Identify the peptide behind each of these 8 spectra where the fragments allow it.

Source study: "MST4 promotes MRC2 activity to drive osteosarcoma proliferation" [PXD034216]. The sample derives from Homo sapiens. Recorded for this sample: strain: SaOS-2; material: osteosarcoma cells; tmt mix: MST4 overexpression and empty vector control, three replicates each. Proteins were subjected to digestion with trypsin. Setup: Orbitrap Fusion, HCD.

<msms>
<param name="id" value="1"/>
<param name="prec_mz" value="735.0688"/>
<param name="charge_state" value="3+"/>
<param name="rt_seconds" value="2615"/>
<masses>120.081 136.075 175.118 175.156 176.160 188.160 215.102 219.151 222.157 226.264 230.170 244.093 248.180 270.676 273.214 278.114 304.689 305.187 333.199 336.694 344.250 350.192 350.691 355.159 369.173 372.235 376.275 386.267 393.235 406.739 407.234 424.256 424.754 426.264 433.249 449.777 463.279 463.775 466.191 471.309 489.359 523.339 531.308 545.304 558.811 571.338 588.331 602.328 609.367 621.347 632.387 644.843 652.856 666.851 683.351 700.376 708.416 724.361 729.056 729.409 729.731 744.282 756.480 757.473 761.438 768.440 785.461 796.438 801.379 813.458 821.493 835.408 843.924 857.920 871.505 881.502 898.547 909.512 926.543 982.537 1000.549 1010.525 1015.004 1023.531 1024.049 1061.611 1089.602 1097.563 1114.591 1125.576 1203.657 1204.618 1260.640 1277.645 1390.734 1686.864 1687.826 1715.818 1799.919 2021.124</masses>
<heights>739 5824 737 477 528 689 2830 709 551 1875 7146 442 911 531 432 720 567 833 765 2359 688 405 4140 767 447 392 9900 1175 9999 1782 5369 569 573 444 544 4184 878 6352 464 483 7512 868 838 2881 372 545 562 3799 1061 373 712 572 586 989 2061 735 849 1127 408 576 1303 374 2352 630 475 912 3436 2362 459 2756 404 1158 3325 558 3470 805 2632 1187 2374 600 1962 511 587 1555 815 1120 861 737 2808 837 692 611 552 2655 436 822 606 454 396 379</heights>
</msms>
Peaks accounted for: {"y1": 376.28, "y2": 489.36, "y5": 756.48, "y6": 871.51, "y7": 1000.55, "y8": 1114.59, "y9": 1277.65, "y10": 1390.73, "b1": 386.27, "b3++": 270.68, "b4": 700.38, "b4++": 350.69, "b5": 813.46, "b5++": 407.23, "b6": 926.54, "b6++": 463.78, "b7": 1089.60, "b7++": 545.30, "b8": 1203.66, "b8++": 602.33, "b9++": 666.85, "b10++": 724.36, "b12++": 801.38, "b13++": 857.92, "y7-H2O": 982.54, "y8-NH3": 1097.56, "y9-NH3": 1260.64, "y14-H2O": 1799.92, "b2-NH3": 426.26, "b4-NH3": 683.35, "b5-NH3": 796.44, "b6-NH3": 909.51, "a5": 785.46, "a6": 898.55, "a7": 1061.61, "internal NE": 244.09, "internal YN": 278.11, "imm. Y": 136.08, "intact tag": 230.17}
Possible peptides: {"[TMT6plex]-RGPC[Carbamidomethyl]IIYNEDN[Ammonia-loss]GIIK[TMT6plex]": 0.75}

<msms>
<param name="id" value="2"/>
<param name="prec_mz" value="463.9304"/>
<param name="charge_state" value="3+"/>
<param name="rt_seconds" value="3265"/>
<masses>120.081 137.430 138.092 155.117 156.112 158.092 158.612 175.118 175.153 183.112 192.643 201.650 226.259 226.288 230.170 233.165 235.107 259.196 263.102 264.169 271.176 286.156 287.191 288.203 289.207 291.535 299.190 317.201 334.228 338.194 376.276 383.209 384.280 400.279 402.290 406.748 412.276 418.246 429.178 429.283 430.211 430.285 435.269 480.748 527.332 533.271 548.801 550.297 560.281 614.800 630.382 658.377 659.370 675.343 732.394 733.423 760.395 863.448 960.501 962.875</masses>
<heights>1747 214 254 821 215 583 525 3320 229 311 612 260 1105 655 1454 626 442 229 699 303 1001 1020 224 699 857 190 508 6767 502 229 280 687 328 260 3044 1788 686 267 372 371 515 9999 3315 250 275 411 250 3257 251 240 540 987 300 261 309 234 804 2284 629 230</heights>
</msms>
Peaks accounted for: {"y1": 175.12, "y2": 288.20, "y3": 435.27, "y4": 550.30, "y6": 732.39, "y7": 863.45, "y8": 960.50, "y8++": 480.75, "b1": 317.20, "b2": 430.29, "b3": 527.33, "b4": 658.38, "y1-NH3": 158.09, "y2-NH3": 271.18, "y3-NH3": 418.25, "y4-NH3": 533.27, "b2-H2O": 412.28, "a1": 289.21, "a2": 402.29, "a4": 630.38, "internal T[Dehydrated]V-CO": 155.12, "internal T[Dehydrated]V": 183.11, "internal DF-CO": 235.11, "internal DF": 263.10, "internal MT[Dehydrated]VD": 429.18, "imm. F": 120.08, "intact tag": 230.17}
Possible peptides: {"[TMT6plex]-SIPMT[Dehydrated]VDFIR": 0.85}
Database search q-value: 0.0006
Protein: Hypoxanthine-guanine phosphoribosyltransferase (HPRT1, P00492)
Location: 92-101

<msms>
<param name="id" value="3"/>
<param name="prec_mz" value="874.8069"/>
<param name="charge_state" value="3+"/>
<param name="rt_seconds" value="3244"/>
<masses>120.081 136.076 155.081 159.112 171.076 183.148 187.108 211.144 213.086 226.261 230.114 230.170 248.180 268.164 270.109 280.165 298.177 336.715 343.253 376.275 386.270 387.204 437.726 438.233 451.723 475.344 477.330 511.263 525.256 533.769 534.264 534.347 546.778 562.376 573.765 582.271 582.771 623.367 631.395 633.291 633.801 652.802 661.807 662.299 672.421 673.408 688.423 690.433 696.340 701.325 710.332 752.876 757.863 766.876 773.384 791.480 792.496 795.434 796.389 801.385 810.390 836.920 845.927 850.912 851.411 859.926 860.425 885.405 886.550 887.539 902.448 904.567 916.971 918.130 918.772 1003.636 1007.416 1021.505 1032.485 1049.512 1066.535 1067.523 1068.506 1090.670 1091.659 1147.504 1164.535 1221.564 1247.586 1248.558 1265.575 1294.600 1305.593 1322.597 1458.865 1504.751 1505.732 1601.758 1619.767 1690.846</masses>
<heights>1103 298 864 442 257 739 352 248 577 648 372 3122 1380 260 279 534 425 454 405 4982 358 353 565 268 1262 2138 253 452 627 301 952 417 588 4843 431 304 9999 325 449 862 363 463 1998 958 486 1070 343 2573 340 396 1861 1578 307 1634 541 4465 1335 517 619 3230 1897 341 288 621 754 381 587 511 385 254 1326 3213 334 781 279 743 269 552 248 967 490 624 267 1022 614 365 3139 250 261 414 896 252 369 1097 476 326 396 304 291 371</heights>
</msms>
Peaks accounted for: {"y1": 376.28, "y2": 475.34, "y3": 562.38, "y4": 690.43, "y5": 791.48, "y6": 904.57, "y7": 1003.64, "y8": 1090.67, "y12": 1458.87, "b1": 386.27, "b4++": 387.20, "b5": 902.45, "b5++": 451.72, "b6": 1049.51, "b6++": 525.26, "b7": 1164.54, "b7++": 582.77, "b8": 1265.58, "b8++": 633.29, "b9": 1322.60, "b9++": 661.81, "b10++": 710.33, "b11++": 766.88, "b12": 1619.77, "b12++": 810.39, "b13++": 859.93, "y4-H2O": 672.42, "y4-NH3": 673.41, "y4-H2O++": 336.72, "y6-H2O": 886.55, "y6-NH3": 887.54, "b5-NH3": 885.41, "b6-NH3": 1032.49, "b7-NH3": 1147.50, "b7-H2O++": 573.77, "b8-H2O": 1247.59, "b8-NH3": 1248.56, "b9-NH3": 1305.59, "b9-H2O++": 652.80, "b10-H2O++": 701.33, "b11-H2O++": 757.86, "b12-H2O": 1601.76, "b12-H2O++": 801.39, "b13-H2O++": 850.91, "b13-NH3++": 851.41, "a9": 1294.60, "internal GP": 155.08, "internal SV-CO": 159.11, "internal PL-CO": 183.15, "internal SV": 187.11, "internal PL": 211.14, "internal TQ": 230.11, "internal GPL": 268.16, "internal PLS-H2O": 280.17, "internal PLS": 298.18, "imm. F": 120.08, "intact tag": 230.17, "b13++ iso1": 860.43}
Possible peptides: {"[TMT6plex]-REEEEFN[Deamidated]TGPLSVLTQSVK[TMT6plex]": 0.99}
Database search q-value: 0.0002
Protein: Small nuclear ribonucleoprotein Sm D2 (SNRPD2, P62316)
Location: 19-37

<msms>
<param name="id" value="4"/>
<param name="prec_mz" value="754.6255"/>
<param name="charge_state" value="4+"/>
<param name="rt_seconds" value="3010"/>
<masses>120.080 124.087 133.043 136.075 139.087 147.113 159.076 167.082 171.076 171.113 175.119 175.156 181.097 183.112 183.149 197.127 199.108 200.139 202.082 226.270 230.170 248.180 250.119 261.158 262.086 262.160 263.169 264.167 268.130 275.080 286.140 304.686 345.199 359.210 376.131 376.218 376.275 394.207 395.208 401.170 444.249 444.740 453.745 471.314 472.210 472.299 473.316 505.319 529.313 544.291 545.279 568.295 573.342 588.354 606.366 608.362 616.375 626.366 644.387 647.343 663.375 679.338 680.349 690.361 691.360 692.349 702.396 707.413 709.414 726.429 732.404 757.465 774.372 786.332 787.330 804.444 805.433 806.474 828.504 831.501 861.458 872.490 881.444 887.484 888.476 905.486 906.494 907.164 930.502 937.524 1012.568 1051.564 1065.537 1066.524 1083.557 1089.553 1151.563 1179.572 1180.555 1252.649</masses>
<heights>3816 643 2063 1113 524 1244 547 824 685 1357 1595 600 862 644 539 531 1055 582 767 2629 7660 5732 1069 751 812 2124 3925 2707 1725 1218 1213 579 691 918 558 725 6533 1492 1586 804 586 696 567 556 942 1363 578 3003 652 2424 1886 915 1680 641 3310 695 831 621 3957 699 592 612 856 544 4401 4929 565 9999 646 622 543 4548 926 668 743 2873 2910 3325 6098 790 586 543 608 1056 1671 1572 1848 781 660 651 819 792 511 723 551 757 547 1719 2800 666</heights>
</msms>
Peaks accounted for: {"y1": 376.28, "y2": 505.32, "y3": 606.37, "y4": 707.41, "y5": 806.47, "y6": 937.52, "y7": 1051.56, "y9": 1252.65, "b1": 345.20, "b3": 545.28, "b4": 692.35, "b5": 805.43, "b6": 906.49, "b7": 1066.52, "b8": 1180.56, "y3-H2O": 588.35, "b6-H2O": 888.48, "internal PTS-H2O": 268.13, "internal PTS": 286.14, "internal TC[Carbamidomethyl]N": 376.13, "imm. F": 120.08, "imm. C(cam)": 133.04, "intact tag": 230.17}
Possible peptides: {"[TMT6plex]-N[Deamidated]AEFLTC[Carbamidomethyl]NIPTSNASNNMVTTEK[TMT6plex]": 0.95}
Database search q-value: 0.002
Protein: Double-stranded RNA-specific adenosine deaminase (ADAR, P55265)
Location: 386-408

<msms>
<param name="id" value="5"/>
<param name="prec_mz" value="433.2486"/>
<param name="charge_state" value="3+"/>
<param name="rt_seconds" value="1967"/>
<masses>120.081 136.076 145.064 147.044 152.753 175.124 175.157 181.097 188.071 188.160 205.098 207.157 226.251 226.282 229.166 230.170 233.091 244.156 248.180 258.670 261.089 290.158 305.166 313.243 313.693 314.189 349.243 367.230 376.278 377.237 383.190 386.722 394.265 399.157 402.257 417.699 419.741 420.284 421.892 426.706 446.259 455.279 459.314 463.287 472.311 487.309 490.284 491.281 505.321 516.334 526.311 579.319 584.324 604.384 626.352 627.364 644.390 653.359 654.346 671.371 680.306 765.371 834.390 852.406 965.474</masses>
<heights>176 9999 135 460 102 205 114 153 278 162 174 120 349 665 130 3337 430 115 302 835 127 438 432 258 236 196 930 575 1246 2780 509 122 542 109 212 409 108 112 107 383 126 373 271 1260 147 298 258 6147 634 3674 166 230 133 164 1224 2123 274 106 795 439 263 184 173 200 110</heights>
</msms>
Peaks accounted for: {"y1": 376.28, "y2": 459.31, "y3": 516.33, "y3++": 258.67, "y4": 644.39, "b1": 377.24, "b2": 491.28, "b3": 654.35, "y4-NH3": 627.36, "y4-H2O++": 313.69, "y4-NH3++": 314.19, "b4-NH3": 765.37, "a1": 349.24, "a2": 463.29, "a3": 626.35, "imm. F": 120.08, "imm. Y": 136.08, "intact tag": 230.17}
Possible peptides: {"[TMT6plex]-FNYQGT[Dehydrated]K[TMT6plex]": 0.90}
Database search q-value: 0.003
Protein: BOS complex subunit NCLN (NCLN, Q969V3)
Location: 280-286

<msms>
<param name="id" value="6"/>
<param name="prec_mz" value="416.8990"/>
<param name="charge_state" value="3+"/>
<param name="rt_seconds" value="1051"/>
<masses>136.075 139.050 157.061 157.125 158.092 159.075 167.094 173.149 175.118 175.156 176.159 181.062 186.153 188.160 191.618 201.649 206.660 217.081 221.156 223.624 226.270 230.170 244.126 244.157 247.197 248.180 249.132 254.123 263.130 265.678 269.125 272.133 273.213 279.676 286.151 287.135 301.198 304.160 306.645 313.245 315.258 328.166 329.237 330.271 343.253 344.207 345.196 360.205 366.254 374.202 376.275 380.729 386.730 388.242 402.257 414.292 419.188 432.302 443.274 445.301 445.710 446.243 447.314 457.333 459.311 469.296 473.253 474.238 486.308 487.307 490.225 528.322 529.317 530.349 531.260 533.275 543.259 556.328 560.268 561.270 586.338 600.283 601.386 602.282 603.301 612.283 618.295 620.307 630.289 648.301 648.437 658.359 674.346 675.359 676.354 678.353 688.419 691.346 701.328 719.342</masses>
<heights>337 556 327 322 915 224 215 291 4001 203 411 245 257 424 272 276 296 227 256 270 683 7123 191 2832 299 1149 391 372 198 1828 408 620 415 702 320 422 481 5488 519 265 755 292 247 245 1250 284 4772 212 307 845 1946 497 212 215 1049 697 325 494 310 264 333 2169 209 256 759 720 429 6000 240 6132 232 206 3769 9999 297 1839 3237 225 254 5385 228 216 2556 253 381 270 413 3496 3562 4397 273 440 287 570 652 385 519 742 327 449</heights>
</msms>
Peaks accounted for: {"y1": 376.28, "y2": 459.31, "y3": 530.35, "y3++": 265.68, "y4": 601.39, "y4++": 301.20, "y5": 688.42, "b1": 345.20, "b2": 474.24, "b3": 561.27, "b4": 648.30, "b5": 719.34, "y2-H2O++": 221.16, "b3-H2O": 543.26, "b4-H2O": 630.29, "b5-H2O": 701.33, "a2": 446.24, "a3": 533.28, "a4": 620.31, "a5": 691.35, "internal SA": 159.08, "internal ES": 217.08, "intact tag": 230.17}
Possible peptides: {"[TMT6plex]-DESSAAT[Dehydrated]K[TMT6plex]": 0.90}
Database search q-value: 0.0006
Protein: Cytoskeleton-associated protein 2 (CKAP2, Q8WWK9)
Location: 199-206

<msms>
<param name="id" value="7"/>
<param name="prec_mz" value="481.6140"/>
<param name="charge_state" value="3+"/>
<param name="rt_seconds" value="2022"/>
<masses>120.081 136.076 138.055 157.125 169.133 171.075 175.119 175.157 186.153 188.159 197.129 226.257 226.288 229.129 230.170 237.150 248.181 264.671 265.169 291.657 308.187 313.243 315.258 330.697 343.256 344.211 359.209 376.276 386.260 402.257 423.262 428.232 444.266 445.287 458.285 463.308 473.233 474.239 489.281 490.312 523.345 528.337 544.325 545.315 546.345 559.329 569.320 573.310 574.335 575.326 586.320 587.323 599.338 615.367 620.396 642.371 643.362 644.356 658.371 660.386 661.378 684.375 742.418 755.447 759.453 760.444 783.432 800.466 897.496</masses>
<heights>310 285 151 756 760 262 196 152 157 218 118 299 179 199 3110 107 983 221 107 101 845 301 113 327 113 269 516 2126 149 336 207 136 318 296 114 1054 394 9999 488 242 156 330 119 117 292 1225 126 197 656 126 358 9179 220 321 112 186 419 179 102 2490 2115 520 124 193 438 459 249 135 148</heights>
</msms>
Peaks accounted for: {"y1": 376.28, "y2": 463.31, "y3": 546.35, "y4": 660.39, "y4++": 330.70, "y5": 759.45, "b1": 359.21, "b2": 474.24, "b3": 587.32, "b4": 684.38, "b5": 783.43, "b6": 897.50, "y3-H2O": 528.34, "y3-H2O++": 264.67, "y4-H2O": 642.37, "y4-NH3": 643.36, "y5-NH3": 742.42, "b3-H2O": 569.32, "a3": 559.33, "a5": 755.45, "internal PV-CO": 169.13, "internal T[Dehydrated]S": 171.08, "internal PV": 197.13, "intact tag": 230.17}
Possible peptides: {"[TMT6plex]-EDLPVNT[Dehydrated]SK[TMT6plex]": 0.90}
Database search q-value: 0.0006
Protein: Protein LYRIC (MTDH, Q86UE4)
Location: 471-479

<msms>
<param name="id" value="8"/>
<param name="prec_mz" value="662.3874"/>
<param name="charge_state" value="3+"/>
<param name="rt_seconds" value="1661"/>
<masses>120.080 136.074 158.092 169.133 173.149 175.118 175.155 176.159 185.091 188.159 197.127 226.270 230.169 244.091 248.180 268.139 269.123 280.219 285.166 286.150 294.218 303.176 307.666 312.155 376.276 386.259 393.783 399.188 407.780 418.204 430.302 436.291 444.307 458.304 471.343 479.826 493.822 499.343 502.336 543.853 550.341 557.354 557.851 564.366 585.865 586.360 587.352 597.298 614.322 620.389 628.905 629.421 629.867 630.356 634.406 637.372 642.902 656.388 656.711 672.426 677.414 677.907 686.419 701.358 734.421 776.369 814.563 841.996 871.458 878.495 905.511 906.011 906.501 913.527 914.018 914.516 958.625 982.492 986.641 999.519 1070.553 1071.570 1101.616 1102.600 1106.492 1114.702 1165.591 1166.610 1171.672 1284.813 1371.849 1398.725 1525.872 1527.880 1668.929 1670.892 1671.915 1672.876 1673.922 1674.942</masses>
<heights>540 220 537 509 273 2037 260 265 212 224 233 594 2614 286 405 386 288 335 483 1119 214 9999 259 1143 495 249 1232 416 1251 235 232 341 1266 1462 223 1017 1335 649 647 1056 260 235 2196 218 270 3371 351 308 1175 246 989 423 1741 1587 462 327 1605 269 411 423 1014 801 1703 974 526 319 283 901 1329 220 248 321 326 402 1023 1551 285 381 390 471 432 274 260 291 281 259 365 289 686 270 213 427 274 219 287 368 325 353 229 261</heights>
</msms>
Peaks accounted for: {"y1": 175.12, "y2": 303.18, "y3": 418.20, "y5": 614.32, "y5++": 307.67, "y6": 701.36, "y8": 871.46, "y9": 999.52, "y10": 1070.55, "y13": 1398.73, "b1++": 294.22, "b3": 814.56, "b3++": 407.78, "b4++": 458.30, "b5": 986.64, "b5++": 493.82, "b6": 1114.70, "b6++": 557.85, "b7++": 586.36, "b8": 1284.81, "b8++": 642.90, "b9": 1371.85, "b9++": 686.42, "b12++": 842.00, "b13++": 906.01, "y1-NH3": 158.09, "y2-H2O": 285.17, "y2-NH3": 286.15, "y5-NH3": 597.30, "y9-NH3": 982.49, "b9-H2O++": 677.41, "b9-NH3++": 677.91, "precursor-H2O+++": 656.39, "precursor-NH3+++": 656.71, "internal PV-CO": 169.13, "internal SP": 185.09, "internal PV": 197.13, "internal DQ": 244.09, "internal PVD": 312.16, "internal SPVD": 399.19, "intact tag": 230.17}
Possible peptides: {"[TMT6plex]-K[TMT6plex]GK[Acetyl]TAQGLSPVDQR": 0.90}
Protein: E3 ubiquitin-protein ligase TRIM33 (TRIM33, Q9UPN9)
Location: 951-964